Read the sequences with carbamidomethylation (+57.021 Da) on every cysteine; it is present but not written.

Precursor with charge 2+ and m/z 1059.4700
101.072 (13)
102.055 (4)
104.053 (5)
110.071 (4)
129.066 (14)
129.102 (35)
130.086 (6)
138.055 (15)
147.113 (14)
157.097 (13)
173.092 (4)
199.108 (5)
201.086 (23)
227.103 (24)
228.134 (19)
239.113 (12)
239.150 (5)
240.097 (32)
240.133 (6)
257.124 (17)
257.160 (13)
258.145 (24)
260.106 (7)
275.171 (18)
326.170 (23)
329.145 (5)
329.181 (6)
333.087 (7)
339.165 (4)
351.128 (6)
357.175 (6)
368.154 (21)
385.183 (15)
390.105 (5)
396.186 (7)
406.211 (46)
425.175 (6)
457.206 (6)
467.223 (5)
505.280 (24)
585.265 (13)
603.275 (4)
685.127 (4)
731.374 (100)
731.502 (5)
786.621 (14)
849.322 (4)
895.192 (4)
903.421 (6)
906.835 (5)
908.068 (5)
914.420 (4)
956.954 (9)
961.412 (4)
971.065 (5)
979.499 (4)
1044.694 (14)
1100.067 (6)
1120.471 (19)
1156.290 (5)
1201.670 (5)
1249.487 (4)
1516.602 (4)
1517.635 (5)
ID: GVAEQQQQQGCGDPEVMQK selected as M+1
Estimated confidence: less likely, 30%
Lower-ranked matches: GVAEQQ(deam)QQQGCGDPEVMQK (less likely, 15%); GVAEQQQQQ(deam)GCGDPEVMQK (less likely, 15%); GVAEQQQQ(deam)QGCGDPEVMQK (less likely, 15%); none of these (less likely, 25%)
Marked peaks, assuming the first:
101.072 (13) (imm. Q)
102.055 (4) (imm. E)
104.053 (5) (imm. M)
110.071 (4) (?)
129.066 (14) (?)
129.102 (35) (a2)
130.086 (6) (y1-NH3)
138.055 (15) (?)
147.113 (14) (y1)
157.097 (13) (b2)
173.092 (4) (internal-AE-CO)
199.108 (5) (internal-PE-CO)
201.086 (23) (internal-AE)
227.103 (24) (internal-PE)
228.134 (19) (b3)
239.113 (12) (?)
239.150 (5) (?)
240.097 (32) (?)
240.133 (6) (?)
257.124 (17) (internal-QQ)
257.160 (13) (y2-H2O)
258.145 (24) (y2-NH3)
260.106 (7) (internal-MQ)
275.171 (18) (y2)
326.170 (23) (internal-PEV)
329.145 (5) (internal-AEQ)
329.181 (6) (a4)
333.087 (7) (internal-CGD)
339.165 (4) (b4-H2O)
351.128 (6) (?)
357.175 (6) (b4)
368.154 (21) (?)
385.183 (15) (internal-QQQ)
390.105 (5) (internal-GCGD)
396.186 (7) (?)
406.211 (46) (y3)
425.175 (6) (?)
457.206 (6) (internal-AEQQ)
467.223 (5) (b5-H2O)
505.280 (24) (y4)
585.265 (13) (internal-PEVMQ)
603.275 (4) (?)
685.127 (4) (?)
731.374 (100) (y6)
731.502 (5) (?)
786.621 (14) (?)
849.322 (4) (?)
895.192 (4) (?)
903.421 (6) (y8)
906.835 (5) (?)
908.068 (5) (?)
914.420 (4) (?)
956.954 (9) (?)
961.412 (4) (?)
971.065 (5) (?)
979.499 (4) (?)
1044.694 (14) (?)
1100.067 (6) (?)
1120.471 (19) (y10)
1156.290 (5) (?)
1201.670 (5) (?)
1249.487 (4) (?)
1516.602 (4) (?)
1517.635 (5) (?)

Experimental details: The origin of the sample is Homo sapiens. Recorded for this sample: strain: HUVEC (primary human umbilical vein endothelial cells); material: endothelial cells; treatment: interleukin 1-beta; extract: nuclear protein fraction; method: label-free DDA, Q Exactive. The proteins had been digested by trypsin. Precursor fragmentation: HCD.